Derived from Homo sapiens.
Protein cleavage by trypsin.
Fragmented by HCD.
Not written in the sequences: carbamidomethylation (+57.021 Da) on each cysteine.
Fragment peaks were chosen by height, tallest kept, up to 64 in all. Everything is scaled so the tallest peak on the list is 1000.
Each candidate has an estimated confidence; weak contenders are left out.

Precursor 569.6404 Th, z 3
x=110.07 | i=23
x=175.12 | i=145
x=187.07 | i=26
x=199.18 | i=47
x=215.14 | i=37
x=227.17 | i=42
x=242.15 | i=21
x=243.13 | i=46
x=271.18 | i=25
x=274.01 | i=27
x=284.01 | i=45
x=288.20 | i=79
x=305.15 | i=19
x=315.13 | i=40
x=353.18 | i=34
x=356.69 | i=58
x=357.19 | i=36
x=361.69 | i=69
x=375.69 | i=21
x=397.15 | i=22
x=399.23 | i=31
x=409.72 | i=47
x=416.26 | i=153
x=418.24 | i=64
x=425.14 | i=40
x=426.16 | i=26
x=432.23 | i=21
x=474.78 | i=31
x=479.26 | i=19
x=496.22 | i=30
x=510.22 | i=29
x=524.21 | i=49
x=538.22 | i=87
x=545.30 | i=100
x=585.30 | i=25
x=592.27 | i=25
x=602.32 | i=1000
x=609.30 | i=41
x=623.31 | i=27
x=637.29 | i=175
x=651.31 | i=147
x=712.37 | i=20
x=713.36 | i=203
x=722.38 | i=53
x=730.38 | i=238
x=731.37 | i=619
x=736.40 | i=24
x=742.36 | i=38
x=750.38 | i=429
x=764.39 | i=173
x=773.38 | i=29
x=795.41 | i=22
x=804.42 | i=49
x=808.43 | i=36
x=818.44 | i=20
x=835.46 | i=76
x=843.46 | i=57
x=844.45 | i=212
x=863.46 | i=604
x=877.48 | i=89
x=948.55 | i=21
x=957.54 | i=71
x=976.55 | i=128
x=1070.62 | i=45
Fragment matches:
175.12  y1+
288.20  y2+
416.26  y3+
545.30  y4+
602.32  y5+
731.37  y6+
844.45  y7+
957.54  y8+
1070.62  y9+
804.42  y14++
524.21  b5+
637.29  b6+
750.38  b7+
375.69  b7++
863.46  b8+
432.23  b8++
976.55  b9+
271.18  y2-NH3+
399.23  y3-NH3+
585.30  y5-NH3+
713.36  y6-H2O+
795.41  y14-H2O++
496.22  a5+
722.38  a7+
835.46  a8+
948.55  a9+
187.07  internal-Q(deam)G
199.18  internal-LL-CO
215.14  internal-LQ(deam)-CO
227.17  internal-LL
242.15  internal-QL
243.13  internal-LQ(deam)
315.13  internal-GEQ
425.14  internal-GDDH
479.26  internal-DHLL
110.07  Imm-H
Likeliest peptide: VGDDHLLLLQ(deam)GEQLR
Estimated confidence: high, 99%
Also possible: -
Mods: deamidation on Q10
Molecular formula: C74H123N21O25
Precursor mass error: -0.3 ppm
Intensity explained: 75%
Bonds covered: 11 of 14
Protein: Kallikrein-10 (KLK10, O43240)
Position in protein: 96-110
Species: Homo sapiens
Observed mass: 1705.899 Da